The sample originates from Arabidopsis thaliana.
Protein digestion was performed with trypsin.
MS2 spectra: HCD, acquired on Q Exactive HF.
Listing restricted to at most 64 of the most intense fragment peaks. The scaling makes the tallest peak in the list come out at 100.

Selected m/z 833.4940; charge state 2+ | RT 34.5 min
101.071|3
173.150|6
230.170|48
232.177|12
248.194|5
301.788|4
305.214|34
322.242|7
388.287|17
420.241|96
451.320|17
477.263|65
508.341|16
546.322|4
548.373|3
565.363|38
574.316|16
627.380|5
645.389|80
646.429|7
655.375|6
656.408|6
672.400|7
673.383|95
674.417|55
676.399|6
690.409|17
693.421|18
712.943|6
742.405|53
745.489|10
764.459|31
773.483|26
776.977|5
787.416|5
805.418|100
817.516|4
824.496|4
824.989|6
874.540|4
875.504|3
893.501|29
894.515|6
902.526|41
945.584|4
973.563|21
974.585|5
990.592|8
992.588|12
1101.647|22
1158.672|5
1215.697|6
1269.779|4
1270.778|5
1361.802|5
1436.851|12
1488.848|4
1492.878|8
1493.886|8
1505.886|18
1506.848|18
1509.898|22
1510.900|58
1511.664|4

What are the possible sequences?
(ac)-AQK(tmtpro)VEAQGGK(tmtpro) 0.99

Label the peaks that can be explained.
[(101.071, "imm Q"), (305.214, "intact tag"), (451.320, "y1"), (508.341, "y2"), (565.363, "y3"), (656.408, "b3-H2O"), (674.417, "b3"), (676.399, "y4-NH3"), (693.421, "y4"), (712.943, "y8(2+)"), (745.489, "a4"), (764.459, "y5"), (773.483, "b4"), (893.501, "y6"), (902.526, "b5"), (973.563, "b6")]

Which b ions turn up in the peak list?
b3, b4, b5 and b6.